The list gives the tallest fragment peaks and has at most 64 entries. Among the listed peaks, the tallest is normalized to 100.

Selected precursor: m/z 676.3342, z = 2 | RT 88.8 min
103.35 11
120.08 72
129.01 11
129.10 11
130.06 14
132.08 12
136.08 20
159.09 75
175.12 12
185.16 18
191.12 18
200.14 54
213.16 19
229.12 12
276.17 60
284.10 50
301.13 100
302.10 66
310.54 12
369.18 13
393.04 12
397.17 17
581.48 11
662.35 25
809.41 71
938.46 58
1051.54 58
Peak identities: 175.12 [y1 +R], 276.17 [y2 +T], 662.35 [y6], 809.41 [y7 +F], 938.46 [y8 +E], 1051.54 [y9 +I], 301.13 [b2 +WN], 284.10 [b2-NH3], 120.08 [immonium F], 159.09 [immonium W]
Proposed peptides:
  WNIEFTAVDTR (near certain, 99%)
Mods: none
Molecular formula: C61H90N16O19
Mass error: -2.2 ppm
Matched intensity: 64%
Measured neutral mass: 1350.654 Da
Residues the ladder does not order: W1-N2, T6-D9

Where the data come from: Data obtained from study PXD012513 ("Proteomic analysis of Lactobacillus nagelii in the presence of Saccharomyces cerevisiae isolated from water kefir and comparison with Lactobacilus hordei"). Conditions of this sample: organism: Liquorilactobacillus hordei; strain: TMW 1.1822; material: whole culture cells; treatment: none (single culture); time: 10 hour; medium: water kefir medium. Proteins were digested with trypsin. MS/MS on Q Exactive HF, fragmentation by HCD.